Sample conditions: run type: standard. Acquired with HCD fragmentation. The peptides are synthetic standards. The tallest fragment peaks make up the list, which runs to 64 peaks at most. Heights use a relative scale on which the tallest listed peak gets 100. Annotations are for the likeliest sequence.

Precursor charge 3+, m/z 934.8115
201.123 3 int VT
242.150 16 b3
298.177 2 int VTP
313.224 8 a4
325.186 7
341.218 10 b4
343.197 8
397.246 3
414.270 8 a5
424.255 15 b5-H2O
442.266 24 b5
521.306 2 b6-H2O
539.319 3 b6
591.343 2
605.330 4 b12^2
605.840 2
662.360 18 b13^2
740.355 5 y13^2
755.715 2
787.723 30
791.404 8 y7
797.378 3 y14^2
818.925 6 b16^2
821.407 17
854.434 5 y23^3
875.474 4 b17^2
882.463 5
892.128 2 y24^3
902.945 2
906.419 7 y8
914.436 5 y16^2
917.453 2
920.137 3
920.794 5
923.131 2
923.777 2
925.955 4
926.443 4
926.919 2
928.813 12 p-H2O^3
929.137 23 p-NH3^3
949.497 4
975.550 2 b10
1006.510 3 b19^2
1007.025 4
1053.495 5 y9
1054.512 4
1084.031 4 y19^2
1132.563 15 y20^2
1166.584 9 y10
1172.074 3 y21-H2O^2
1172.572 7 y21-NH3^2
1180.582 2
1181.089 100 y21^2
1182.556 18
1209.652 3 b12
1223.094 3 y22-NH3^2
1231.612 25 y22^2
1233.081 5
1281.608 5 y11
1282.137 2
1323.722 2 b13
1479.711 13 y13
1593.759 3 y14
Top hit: AGLVTPPPKNPHNPTDLFDSVTNNTR
Estimated confidence: confident, 99%
Elemental formula: C122H192N36O40; Monoisotopic mass: 2801.4097 Da; Backbone bonds with an ion: 14 of 25; Precursor neutral mass: 2801.413 Da